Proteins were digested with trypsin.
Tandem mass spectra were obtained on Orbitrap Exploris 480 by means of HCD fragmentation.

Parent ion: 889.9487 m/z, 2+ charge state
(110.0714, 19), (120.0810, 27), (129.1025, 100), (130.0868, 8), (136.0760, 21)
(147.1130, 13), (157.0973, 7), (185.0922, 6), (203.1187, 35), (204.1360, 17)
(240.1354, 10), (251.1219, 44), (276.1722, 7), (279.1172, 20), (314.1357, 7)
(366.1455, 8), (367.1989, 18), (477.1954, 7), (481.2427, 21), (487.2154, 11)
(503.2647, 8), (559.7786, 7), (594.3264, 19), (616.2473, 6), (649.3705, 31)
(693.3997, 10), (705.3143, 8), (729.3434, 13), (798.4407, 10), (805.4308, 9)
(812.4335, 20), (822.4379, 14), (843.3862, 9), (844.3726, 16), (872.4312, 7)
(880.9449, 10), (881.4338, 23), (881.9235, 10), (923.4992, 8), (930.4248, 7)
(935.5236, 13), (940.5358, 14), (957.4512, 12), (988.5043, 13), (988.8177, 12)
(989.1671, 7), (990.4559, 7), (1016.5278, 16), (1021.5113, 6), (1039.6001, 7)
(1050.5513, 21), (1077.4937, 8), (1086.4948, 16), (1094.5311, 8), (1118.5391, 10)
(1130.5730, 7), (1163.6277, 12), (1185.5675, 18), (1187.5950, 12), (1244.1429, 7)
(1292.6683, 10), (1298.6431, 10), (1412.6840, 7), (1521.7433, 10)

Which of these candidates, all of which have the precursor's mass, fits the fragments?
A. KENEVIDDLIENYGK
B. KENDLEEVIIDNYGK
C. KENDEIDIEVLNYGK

Choose C, KENDEIDIEVLNYGK.

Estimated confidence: 0.99
Interpreted peaks: 129.1025 [y1-H2O], 881.4338 [prec-NH3²⁺], 136.0760 [imm. Y], 1050.5513 [y9], 481.2427 [y4], 594.3264 [y5], 1185.5675 [b10], 367.1989 [y3], 204.1360 [y2], 844.3726 [b7], 1086.4948 [b9], 822.4379 [y7], 147.1130 [y1], 935.5236 [y8], 729.3434 [b6], 957.4512 [b8], 1163.6277 [y10], 487.2154 [b4], 240.1354 [b2-H2O], 1298.6431 [b11], 693.3997 [y6], 880.9449 [prec-H2O²⁺], 1521.7433 [y13], 1292.6683 [y11], 130.0868 [y1-NH3], 1412.6840 [b12]